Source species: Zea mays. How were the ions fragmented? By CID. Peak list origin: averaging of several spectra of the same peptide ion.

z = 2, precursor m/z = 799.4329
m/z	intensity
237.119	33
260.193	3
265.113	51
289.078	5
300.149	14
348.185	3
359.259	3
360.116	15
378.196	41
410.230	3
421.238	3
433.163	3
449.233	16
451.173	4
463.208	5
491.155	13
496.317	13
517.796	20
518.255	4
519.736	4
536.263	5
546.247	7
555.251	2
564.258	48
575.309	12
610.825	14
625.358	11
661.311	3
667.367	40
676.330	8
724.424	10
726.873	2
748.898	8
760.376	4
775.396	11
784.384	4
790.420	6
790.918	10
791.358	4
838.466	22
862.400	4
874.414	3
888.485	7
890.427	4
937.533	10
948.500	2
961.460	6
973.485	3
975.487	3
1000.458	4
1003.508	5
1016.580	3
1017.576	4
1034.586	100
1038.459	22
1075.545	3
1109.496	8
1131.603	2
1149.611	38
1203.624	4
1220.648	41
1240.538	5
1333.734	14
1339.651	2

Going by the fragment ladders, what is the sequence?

The uncharged mass of the precursor at m/z 799.4329 (2+) is 1596.851 Da.

The y series is read from the C-terminus and starts from water plus a proton (19.018):
y2 260.193: +241.175 = maybe K + L/I; order not shown
y3 359.259: +99.066 = V
y4 496.317: +137.058 = H
y5 625.358: +129.041 = E
y6 724.424: +99.066 = V
y7 838.466: +114.042 = N
y8 937.533: +99.067 = V
y9 1034.586: +97.053 = P
y10 1149.611: +115.025 = D
y11 1220.648: +71.037 = A
y12 1333.734: +113.086 = L/I
Whole peptide (MH+) minus the last y ion: 264.12 = maybe T + Y; order not shown

Reading the b ions from the N-terminus, with a proton (1.007) as the start:
b2 265.113: +264.106 = maybe T + Y; order not shown
b3 378.196: +113.083 = L/I
b4 449.233: +71.037 = A
b5 564.258: +115.025 = D
b6 661.311: +97.053 = P
b7 760.376: +99.065 = V
b8 874.414: +114.038 = N
b9 973.485: +99.071 = V

So far the sequence reads [gap 264.106]LADPVNVEHV[gap 241.175], with masses in place of the unread parts. Mass does not tell L from I, so L stands for either.

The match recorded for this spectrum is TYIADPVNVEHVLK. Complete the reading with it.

TY weighs 264.111, for the gap of 264.106.
LK weighs 241.179, for the gap of 241.175.
Peptide mass: 1596.851 Da (calculated).

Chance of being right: 0.99
Peak labels: 260.19 = y2 | 359.26 = y3 | 496.32 = y4 | 625.36 = y5 | 724.42 = y6 | 838.47 = y7 | 937.53 = y8 | 1034.59 = y9 | 517.80 = y9++ | 1149.61 = y10 | 575.31 = y10++ | 1220.65 = y11 | 610.83 = y11++ | 1333.73 = y12 | 667.37 = y12++ | 748.90 = y13++ | 265.11 = b2 | 378.20 = b3 | 449.23 = b4 | 564.26 = b5 | 661.31 = b6 | 760.38 = b7 | 874.41 = b8 | 973.49 = b9 | 1016.58 = y9-H2O | 1131.60 = y10-H2O | 1203.62 = y11-NH3 | 546.25 = b5-H2O | 237.12 = a2 | 421.24 = a4 | 536.26 = a5 | 790.42 = p-H2O++ | 300.15 = internal IAD | 348.19 = internal YIA | 410.23 = internal PVNV | 463.21 = internal YIAD | 676.33 = internal PVNVEH | 790.92 = p-H2O++ isotope